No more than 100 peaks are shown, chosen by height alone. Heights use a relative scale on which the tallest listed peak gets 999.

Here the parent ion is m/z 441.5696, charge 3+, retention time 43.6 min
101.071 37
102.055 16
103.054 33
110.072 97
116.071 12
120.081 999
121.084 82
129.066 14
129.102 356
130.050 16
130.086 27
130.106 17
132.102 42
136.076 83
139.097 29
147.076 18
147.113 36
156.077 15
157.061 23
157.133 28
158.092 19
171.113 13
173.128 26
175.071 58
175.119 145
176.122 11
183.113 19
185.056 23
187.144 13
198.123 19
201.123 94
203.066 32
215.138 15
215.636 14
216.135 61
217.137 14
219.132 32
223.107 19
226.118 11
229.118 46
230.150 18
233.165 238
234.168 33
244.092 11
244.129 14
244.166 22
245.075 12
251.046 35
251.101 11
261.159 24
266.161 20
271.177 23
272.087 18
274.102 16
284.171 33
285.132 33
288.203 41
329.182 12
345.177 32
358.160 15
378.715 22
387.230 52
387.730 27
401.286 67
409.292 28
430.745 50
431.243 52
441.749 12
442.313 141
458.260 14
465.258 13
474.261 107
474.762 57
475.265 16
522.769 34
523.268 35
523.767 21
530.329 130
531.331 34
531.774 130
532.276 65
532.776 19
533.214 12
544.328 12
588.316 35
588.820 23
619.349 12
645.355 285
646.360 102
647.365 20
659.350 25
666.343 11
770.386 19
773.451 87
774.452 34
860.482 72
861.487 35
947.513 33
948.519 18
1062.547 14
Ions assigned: 175.119 [y1 +R]; 288.203 [y2 +I]; 401.286 [y3 +I]; 530.329 [y4 +E]; 645.355 [y5 +D]; 773.451 [y6 +K]; 387.230 [y6^2]; 860.482 [y7 +S]; 430.745 [y7^2]; 947.513 [y8 +S]; 474.261 [y8^2]; 1062.547 [y9 +D]; 531.774 [y9^2]; 588.316 [y10^2 +L]; 261.159 [b2 +FL]; 158.092 [y1-17]; 271.177 [y2-17]; 378.715 [y6-17^2]; 465.258 [y8-18^2]; 522.769 [y9-18^2]; 233.165 [a2]; 147.076 [SS-28 internal]; 157.061 [SS-18 internal]; 175.071 [SS internal]; 185.056 [DS-18 internal]; 198.123 [SK-18 internal]; 201.123 [LD-28 internal]; 203.066 [DS internal]; 216.135 [SK internal]; 229.118 [LD internal]; 244.129 [KD internal]; 245.075 [DE internal]; 358.160 [DEI internal]; 102.055 [imm(E)]; 120.081 [imm(F)]; 121.084 [imm(F) M+1]; 176.122 [y1 M+1]; 217.137 [SK internal M+1]; 234.168 [a2 M+1]; 387.730 [y6^2 M+1]; 431.243 [y7^2 M+1]; 474.762 [y8^2 M+1]; 475.265 [y8^2 M+2]; 523.268 [y9-18^2 M+1]; 523.767 [y9-18^2 M+2]; 531.331 [y4 M+1]; 532.276 [y9^2 M+1]; 532.776 [y9^2 M+2]; 588.820 [y10^2 M+1]; 646.360 [y5 M+1]; 647.365 [y5 M+2]; 774.452 [y6 M+1]; 861.487 [y7 M+1]; 948.519 [y8 M+1]
ID: FLDSSKDEIIR [high, 99%]
Modifications: none; Calculated mass: 1321.6878 Da; Matched intensity: 71%; Protein: Proteasome subunit alpha type-1 (Prosalpha6, P12881); Location: 179-189; Organism: Drosophila melanogaster; Observed mass: 1321.687 Da; Stretches of unproven order: none

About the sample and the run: The origin of the sample is Drosophila melanogaster. Digest: trypsin. Fragmentation: HCD; instrument: Q Exactive.